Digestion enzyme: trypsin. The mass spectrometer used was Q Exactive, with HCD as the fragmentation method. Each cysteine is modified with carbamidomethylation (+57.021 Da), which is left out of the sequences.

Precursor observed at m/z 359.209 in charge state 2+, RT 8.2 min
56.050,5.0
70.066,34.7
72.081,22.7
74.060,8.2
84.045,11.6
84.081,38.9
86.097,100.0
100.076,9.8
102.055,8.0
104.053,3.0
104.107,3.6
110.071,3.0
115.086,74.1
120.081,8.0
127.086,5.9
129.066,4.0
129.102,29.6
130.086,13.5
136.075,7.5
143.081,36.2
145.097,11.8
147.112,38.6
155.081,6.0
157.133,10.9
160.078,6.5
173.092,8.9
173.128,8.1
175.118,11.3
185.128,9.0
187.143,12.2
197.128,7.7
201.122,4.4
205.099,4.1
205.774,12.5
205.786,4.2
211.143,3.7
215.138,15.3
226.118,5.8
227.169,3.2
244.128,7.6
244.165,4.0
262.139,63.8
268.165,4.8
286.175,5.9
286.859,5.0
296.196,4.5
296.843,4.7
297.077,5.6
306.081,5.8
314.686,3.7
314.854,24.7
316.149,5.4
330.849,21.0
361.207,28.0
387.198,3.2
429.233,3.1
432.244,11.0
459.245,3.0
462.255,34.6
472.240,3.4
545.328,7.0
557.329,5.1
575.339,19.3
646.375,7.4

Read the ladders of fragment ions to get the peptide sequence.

From precursor m/z 359.209 and charge 2+, the neutral mass comes to 716.403 Da.

Reading the y ions from the C-terminus, with water plus a proton (19.018) as the start:
y1 147.112: +128.094 = K
y2 262.139: +115.027 = D
y3 361.207: +99.068 = V
y4 432.244: +71.037 = A
y5 545.328: +113.084 = L/I
y6 646.375: +101.047 = T
From the final y ion to the whole peptide (MH+): 71.04 = A

Stepping through the b ions from the N-terminus, beginning from a proton (1.007):
b2 173.092: +172.085 = a gap (could be A + T, in either order)
b3 286.175: +113.083 = L/I

Match = ATLAVDK, mass (calc.) = 716.407 Da. The masses do not tell L from I, so that choice is not read from the ladders.

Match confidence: confident
Fragment annotation: immonium L/I (86.097), y2 (262.139), immonium K-NH3 (84.081), y1 (147.112), y1-H2O (129.102), y3 (361.207), immonium V (72.081), y1-NH3 (130.086), a2 (145.097), y4 (432.244), b2 (173.092), immonium T (74.060), y2-H2O (244.128), y6 (646.375), y5 (545.328), b2-H2O (155.081), b3 (286.175), b3-H2O (268.165), y6-H2O^2 (314.686)